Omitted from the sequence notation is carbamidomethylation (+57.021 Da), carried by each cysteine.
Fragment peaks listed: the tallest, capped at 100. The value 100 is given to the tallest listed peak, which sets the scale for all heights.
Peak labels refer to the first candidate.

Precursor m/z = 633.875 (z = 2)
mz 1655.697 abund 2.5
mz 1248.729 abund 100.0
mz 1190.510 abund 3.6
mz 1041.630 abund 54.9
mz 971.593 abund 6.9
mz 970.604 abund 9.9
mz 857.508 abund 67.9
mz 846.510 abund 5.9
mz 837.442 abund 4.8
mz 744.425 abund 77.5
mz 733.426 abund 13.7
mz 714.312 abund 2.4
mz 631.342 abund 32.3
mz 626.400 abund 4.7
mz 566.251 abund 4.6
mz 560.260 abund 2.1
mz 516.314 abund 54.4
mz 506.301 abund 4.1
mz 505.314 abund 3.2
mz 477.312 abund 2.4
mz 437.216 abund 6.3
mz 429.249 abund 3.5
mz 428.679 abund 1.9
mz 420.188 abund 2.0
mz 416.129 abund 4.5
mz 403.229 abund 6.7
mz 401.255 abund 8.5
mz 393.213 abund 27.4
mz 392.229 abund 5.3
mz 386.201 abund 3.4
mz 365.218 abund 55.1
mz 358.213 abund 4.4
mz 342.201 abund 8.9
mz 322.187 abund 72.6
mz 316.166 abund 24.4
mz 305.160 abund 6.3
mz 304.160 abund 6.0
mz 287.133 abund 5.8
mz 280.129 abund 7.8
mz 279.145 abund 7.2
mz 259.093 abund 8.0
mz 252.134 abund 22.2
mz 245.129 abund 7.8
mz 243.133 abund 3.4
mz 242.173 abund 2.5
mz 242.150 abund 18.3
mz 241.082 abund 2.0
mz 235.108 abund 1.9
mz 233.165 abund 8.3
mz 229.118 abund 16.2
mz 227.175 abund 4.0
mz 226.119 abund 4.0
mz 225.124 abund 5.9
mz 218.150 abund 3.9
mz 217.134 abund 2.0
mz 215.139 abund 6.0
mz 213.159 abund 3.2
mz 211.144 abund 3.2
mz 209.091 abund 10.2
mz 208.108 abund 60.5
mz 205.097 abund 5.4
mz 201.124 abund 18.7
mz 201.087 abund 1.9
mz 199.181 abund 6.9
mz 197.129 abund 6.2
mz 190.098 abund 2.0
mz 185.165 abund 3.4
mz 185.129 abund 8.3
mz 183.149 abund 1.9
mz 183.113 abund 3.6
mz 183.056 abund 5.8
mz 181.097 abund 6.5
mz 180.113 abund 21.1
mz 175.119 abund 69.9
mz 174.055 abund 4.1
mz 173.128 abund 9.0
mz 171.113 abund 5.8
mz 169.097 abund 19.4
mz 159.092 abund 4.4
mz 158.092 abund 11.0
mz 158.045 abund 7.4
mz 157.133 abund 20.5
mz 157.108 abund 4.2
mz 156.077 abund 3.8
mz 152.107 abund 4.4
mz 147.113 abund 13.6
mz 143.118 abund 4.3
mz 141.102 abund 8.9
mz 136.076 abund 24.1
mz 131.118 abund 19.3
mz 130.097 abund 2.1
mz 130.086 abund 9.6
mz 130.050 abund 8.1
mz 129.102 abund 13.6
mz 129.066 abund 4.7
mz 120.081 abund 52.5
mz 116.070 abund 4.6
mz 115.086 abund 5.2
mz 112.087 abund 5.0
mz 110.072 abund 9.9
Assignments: 175.119 y(1), 304.160 y(2), 403.229 y(3), 516.314 y(4), 631.342 y(5), 744.425 y(6), 857.508 y(7), 1041.630 y(9), 226.119 b(2), 157.108 y(1)-18, 158.092 y(1)-17, 287.133 y(2)-17, 386.201 y(3)-17, 208.108 b(2)-18, 209.091 b(2)-17, 279.145 b(3)-18, 280.129 b(3)-17, 392.229 b(4)-18, 393.213 b(4)-17, 505.314 b(5)-18, 506.301 b(5)-17, 733.426 b(7)-18, 846.510 b(8)-18, 141.102 internal-PA-28, 157.133 internal-AL-28, 169.097 internal-PA, 185.129 internal-AL, 185.165 internal-LV-28, 199.181 internal-LL-28, 201.124 internal-LD-28, 213.159 internal-LV, 227.175 internal-LL, 229.118 internal-LD, 342.201 internal-LLD, 112.087 imm. R-17
Call: QPALLLDLVER [0.99]
Modified residues: none | Calculated monoisotopic mass: 1265.7343 Da | Intensity explained: 49% | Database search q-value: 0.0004 | Stretches of unproven order: Q1-P2, A3-L4

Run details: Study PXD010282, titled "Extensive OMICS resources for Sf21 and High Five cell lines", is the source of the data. The study covers Spodoptera frugiperda and Trichoplusia ni. Sample details: strain: Sf21; material: cells; extract: tryptic peptides, high pH reversed-phase prefractionated; method: MaxQuant Andromeda peak list, HCD FTMS. Protein digestion was performed with trypsin. Processing: isotope clusters collapsed and converted to charge 1; other peaks left as measured.